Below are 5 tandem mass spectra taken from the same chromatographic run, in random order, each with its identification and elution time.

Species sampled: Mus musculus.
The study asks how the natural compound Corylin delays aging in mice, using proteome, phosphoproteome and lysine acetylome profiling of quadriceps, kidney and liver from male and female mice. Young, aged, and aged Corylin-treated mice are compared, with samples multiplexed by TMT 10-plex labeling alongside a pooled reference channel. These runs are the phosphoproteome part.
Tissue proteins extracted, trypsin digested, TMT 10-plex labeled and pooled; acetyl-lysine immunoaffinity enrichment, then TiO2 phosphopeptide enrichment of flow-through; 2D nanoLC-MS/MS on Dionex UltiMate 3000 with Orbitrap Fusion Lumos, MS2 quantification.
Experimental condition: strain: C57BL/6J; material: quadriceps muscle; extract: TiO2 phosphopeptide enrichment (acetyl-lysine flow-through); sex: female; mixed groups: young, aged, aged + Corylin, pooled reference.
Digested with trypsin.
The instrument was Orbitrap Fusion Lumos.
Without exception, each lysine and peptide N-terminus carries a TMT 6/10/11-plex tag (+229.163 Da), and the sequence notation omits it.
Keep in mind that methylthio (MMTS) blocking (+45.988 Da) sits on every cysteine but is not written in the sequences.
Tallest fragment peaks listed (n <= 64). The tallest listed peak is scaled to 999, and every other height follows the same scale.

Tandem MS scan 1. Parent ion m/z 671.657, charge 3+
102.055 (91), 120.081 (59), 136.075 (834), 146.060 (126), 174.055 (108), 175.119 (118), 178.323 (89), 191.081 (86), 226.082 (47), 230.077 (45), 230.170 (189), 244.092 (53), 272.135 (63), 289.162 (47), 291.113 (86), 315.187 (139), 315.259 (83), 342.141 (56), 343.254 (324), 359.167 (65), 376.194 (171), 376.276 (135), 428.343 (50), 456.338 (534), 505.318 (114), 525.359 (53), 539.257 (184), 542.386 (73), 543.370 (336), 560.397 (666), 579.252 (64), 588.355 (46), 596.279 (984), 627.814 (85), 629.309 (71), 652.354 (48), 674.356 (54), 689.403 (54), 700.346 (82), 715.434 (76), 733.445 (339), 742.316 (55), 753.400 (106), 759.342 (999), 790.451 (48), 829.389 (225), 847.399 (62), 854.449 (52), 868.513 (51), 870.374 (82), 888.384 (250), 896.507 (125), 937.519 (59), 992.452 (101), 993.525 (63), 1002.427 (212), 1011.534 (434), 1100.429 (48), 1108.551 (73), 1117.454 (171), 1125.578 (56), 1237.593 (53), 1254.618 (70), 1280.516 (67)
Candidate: LISW[Trp->Kynurenin]YDNEYGYSNR [high, 90%]
Assignments: 102.06 = immonium E; 136.08 = immonium Y; 175.12 = y1; 226.08 = int NE-H2O; 230.08 = int DN; 230.17 = cleaved tag; 244.09 = int NE; 272.14 = y2-NH3; 289.16 = y2; 315.26 = a1; 343.25 = b1; 359.17 = y3-NH3; 376.19 = y3; 428.34 = a2; 456.34 = b2; 525.36 = b3-H2O; 539.26 = y4; 543.37 = b3; 579.25 = y5-NH3; 596.28 = y5; 715.43 = b4-H2O; 733.45 = b4; 742.32 = y6-NH3; 759.34 = y6; 868.51 = a5; 870.37 = y7-H2O; 888.38 = y7; 896.51 = b5; 993.53 = b6-H2O; 1002.43 = y8; 1011.53 = b6; 1100.43 = y9-NH3; 1108.55 = b7-NH3; 1117.45 = y9; 1125.58 = b7; 1237.59 = b8-NH3; 1254.62 = b8; 1280.52 = y10
Recorded at 64.7 min

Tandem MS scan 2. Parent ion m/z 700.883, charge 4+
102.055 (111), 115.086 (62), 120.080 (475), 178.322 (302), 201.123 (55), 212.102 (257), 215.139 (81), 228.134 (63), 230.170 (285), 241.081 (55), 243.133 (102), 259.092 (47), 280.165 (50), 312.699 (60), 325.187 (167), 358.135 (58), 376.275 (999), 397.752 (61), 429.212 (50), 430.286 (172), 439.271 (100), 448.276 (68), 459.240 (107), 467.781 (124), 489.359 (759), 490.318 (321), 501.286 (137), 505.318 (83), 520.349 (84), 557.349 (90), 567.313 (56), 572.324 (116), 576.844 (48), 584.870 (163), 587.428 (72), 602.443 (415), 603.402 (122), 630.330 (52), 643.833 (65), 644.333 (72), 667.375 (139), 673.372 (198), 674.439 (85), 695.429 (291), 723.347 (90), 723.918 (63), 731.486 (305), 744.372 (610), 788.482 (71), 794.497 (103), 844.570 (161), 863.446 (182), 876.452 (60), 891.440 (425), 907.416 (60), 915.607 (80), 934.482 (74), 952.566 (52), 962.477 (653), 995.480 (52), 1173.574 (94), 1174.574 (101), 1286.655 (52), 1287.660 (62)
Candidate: VGDEGGFAPNILENNEALELLK [very high, 99%]
Assignments: 102.06 = immonium E; 120.08 = immonium F; 212.10 = int PN; 215.14 = int LE-CO; 228.13 = int NI; 230.17 = cleaved tag; 243.13 = int LE; 325.19 = int PNI; 358.14 = int ENN; 376.28 = y1; 489.36 = y2; 501.29 = b3; 567.31 = int PNILE; 602.44 = y3; 630.33 = b4; 731.49 = y4; 744.37 = b6; 844.57 = y5; 863.45 = a7; 891.44 = b7; 915.61 = y6; 934.48 = a8; 962.48 = b8; 1173.57 = b10; 1174.57 = b10 M+1; 1286.66 = b11; 1287.66 = b11 M+1
Recorded at 79.9 min

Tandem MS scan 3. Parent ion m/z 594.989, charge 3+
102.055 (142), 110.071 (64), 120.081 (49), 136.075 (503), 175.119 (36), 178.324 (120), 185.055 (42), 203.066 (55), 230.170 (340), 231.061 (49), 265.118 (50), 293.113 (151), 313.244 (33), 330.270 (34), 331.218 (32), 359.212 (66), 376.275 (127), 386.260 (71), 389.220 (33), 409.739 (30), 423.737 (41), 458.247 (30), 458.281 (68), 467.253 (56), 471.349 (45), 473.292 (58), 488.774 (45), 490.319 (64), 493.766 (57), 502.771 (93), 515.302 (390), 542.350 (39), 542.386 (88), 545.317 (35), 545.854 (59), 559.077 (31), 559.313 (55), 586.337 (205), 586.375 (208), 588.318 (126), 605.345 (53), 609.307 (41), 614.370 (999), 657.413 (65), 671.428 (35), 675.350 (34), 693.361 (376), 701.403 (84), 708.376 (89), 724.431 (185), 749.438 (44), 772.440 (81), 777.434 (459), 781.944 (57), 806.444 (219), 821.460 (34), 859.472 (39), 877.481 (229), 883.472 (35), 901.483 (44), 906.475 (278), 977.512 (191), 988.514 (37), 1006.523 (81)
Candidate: EVGVYEALKDDS [very high, 99%]
Assignments: 102.06 = immonium E; 136.08 = immonium Y; 203.07 = y2-H2O; 230.17 = cleaved tag; 231.06 = int DD; 265.12 = int YE-CO; 293.11 = int YE; 331.22 = a1; 359.21 = b1; 458.28 = b2; 471.35 = int LK; 473.29 = int KD; 515.30 = b3; 542.39 = int ALK; 586.38 = a4; 588.32 = int KDD; 614.37 = b4; 657.41 = int ALKD; 671.43 = int EALK; 675.35 = y4-H2O; 693.36 = y4; 701.40 = int LKDD; 724.43 = b9^2; 749.44 = a5; 777.43 = b5; 781.94 = b10^2; 806.44 = y5; 859.47 = y6-H2O; 877.48 = y6; 906.48 = b6; 977.51 = b7; 988.51 = y7-H2O; 1006.52 = y7
Recorded at 58.9 min

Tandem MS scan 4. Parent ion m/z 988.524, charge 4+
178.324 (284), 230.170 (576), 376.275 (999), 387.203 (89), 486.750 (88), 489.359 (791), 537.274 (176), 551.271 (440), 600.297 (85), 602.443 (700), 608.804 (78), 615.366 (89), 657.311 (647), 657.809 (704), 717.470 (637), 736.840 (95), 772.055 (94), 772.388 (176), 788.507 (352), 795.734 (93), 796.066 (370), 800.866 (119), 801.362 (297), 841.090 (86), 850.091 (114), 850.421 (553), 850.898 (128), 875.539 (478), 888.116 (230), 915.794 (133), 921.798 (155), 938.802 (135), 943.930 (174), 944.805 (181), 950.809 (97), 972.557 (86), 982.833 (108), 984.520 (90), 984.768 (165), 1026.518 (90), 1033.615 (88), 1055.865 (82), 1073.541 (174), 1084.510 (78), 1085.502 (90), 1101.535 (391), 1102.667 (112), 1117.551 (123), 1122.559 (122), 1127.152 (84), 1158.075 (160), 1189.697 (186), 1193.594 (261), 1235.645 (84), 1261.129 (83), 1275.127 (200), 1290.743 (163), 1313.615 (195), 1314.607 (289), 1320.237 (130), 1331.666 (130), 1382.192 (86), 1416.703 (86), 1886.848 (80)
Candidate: Q[Deamidated]REEQAEPDGTEVADKAAYLTSLNSADLLK [high, 90%] / QREEQ[Deamidated]AEPDGTEVADKAAYLTSLNSADLLK [very low, 5%]
Assignments (first sequence): 230.17 = cleaved tag; 376.28 = y1; 387.20 = b4^2; 486.75 = b6^2; 489.36 = y2; 551.27 = b7^2; 602.44 = y3; 615.37 = int ADKA; 657.31 = b9^2; 657.81 = b9^2 M+1; 717.47 = y4; 772.06 = b17^3; 772.39 = b17^3 M+1; 788.51 = y5; 795.73 = b18^3; 800.87 = b12^2; 850.09 = b19^3; 875.54 = y6; 972.56 = y7-NH3; 1033.62 = y15^2; 1073.54 = a7; 1084.51 = b7-NH3; 1101.54 = b7; 1102.67 = y8; 1189.70 = y9; 1290.74 = y10; 1313.62 = b9; 1314.61 = b9 M+1; 1416.70 = b22-NH3^2
Recorded at 71.9 min

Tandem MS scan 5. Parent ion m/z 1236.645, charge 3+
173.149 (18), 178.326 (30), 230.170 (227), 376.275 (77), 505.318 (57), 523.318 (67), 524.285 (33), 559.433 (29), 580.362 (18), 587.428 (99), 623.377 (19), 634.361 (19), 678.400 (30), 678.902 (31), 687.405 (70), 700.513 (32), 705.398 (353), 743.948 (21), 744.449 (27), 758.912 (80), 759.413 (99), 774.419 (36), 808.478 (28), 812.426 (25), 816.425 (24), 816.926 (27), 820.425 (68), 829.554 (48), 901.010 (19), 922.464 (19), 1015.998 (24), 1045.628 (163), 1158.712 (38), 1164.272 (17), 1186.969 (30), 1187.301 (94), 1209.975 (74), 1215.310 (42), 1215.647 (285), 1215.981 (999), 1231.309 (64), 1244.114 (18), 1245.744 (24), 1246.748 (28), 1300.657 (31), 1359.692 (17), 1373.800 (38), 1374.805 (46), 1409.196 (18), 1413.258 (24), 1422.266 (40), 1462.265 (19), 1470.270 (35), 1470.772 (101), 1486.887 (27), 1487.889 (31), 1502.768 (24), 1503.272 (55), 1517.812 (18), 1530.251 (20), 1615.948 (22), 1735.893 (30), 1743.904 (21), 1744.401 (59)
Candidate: KLETDISQIQGEM[Oxidation]EDIVQEARN[Deamidated]AEEK [very high, 98%]
Assignments: 230.17 = cleaved tag; 376.28 = y1; 505.32 = y2; 523.32 = b5^2; 524.29 = y7^2; 559.43 = a1; 587.43 = b1; 623.38 = b7^2; 634.36 = y3; 678.40 = b8-H2O^2; 678.90 = b8-H2O^2 M+1; 687.41 = b8^2; 700.51 = b2; 705.40 = y4; 743.95 = b9^2; 744.45 = b9^2 M+1; 758.91 = y11^2; 759.41 = y11^2 M+1; 816.43 = y12^2; 816.93 = y12^2 M+1; 820.43 = y5; 829.55 = b3; 901.01 = b12^2; 1045.63 = b5; 1158.71 = b6; 1215.31 = prec-CH4SO^3; 1245.74 = b7; 1246.75 = b7 M+1; 1373.80 = b8; 1374.81 = b8 M+1; 1486.89 = b9; 1487.89 = b9 M+1
Recorded at 67.0 min